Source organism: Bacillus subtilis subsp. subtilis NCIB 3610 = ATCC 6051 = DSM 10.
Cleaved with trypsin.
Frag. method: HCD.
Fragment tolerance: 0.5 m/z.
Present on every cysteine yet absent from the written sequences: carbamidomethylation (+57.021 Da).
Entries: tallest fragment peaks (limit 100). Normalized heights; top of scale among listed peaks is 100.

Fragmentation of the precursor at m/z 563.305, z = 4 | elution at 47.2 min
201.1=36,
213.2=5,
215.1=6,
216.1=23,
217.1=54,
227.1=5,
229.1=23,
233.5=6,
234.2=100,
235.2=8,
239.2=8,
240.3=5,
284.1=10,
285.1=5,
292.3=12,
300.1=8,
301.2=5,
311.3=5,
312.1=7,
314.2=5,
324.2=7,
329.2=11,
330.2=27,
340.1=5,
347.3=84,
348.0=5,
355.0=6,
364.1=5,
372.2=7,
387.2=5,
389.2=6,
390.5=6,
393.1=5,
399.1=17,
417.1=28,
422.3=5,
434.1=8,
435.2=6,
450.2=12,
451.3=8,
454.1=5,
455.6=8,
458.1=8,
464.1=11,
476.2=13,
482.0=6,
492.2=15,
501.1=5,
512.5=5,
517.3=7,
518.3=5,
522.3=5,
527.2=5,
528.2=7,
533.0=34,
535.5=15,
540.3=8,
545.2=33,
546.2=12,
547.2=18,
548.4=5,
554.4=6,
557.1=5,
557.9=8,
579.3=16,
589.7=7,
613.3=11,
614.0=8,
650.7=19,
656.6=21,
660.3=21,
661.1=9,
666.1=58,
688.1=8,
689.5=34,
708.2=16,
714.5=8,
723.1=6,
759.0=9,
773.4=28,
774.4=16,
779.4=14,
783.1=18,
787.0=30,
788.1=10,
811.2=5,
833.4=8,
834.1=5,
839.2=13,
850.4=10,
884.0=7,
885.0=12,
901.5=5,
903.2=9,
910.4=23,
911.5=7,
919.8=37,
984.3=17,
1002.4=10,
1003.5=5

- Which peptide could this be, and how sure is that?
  {"AIVEATTHFTDYKLIAELSK": "confident"}

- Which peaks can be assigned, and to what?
  y_2 +SK (234.2), y_3 +L (347.3), y_4 +E (476.2), y_5 +A (547.2), y_6 +I (660.3), y_7 +L (773.4), y_8 +K (901.5), y_9++ +Y (533.0), y_12++ +FTD (714.5), y_13++ +H (783.1), y_14++ +T (833.4), y_15++ +T (884.0), y_16++ +A (919.8), y_17++ +E (984.3), y_17+++ (656.6), y_18+++ +V (689.5), b_3 +AIV (284.1), y_2-H2O (216.1), y_3-H2O (329.2), y_3-NH3 (330.2), y_4-H2O (458.1), b_14-H2O++ (787.0), y_5 13C (548.4), y_6 13C (661.1), y_7 13C (774.4)

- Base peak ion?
  Ion: y_2. m/z: 234.2. Corresponds to the last 2 residues (SK), charge 1+.